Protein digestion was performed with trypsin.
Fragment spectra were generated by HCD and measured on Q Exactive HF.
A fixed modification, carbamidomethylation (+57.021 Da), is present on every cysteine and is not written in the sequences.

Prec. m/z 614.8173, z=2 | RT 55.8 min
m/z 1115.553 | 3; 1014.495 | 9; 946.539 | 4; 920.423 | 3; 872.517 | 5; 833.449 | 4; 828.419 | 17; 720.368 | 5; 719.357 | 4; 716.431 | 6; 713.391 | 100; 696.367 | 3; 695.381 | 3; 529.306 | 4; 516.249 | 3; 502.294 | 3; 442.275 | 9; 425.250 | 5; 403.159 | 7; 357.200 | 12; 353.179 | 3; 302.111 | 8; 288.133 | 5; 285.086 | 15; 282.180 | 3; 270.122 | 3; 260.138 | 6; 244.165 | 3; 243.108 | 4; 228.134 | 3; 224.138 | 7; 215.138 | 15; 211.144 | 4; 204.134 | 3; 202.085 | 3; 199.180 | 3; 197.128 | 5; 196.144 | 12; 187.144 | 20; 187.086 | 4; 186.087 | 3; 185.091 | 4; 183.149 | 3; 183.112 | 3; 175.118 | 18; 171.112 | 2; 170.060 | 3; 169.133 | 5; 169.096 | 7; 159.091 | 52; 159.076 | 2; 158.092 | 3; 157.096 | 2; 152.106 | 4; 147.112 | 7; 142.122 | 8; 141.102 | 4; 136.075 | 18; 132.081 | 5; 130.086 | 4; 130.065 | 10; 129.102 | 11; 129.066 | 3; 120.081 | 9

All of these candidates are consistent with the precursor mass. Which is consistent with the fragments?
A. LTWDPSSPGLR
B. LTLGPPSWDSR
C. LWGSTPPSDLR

A

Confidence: 99%
Fragment matches: 157.096 (int(PS-CO)), 158.092 (y(1)-NH3), 159.091 (immonium W), 171.112 (int(GL)), 175.118 (y(1)), 185.091 (int(PS)), 187.144 (a(2)), 197.128 (b(2)-H2O), 215.138 (b(2)), 260.138 (int(TW-CO)), 270.122 (int(TW-H2O)), 288.133 (int(TW)), 302.111 (int(WD)), 357.200 (y(7) 2+), 403.159 (int(TWD)), 425.250 (y(4)-NH3), 442.275 (y(4)), 516.249 (b(4)), 529.306 (y(5)), 695.381 (y(7)-H2O), 696.367 (y(7)-NH3), 713.391 (y(7)), 828.419 (y(8)), 1014.495 (y(9)), 1115.553 (y(10))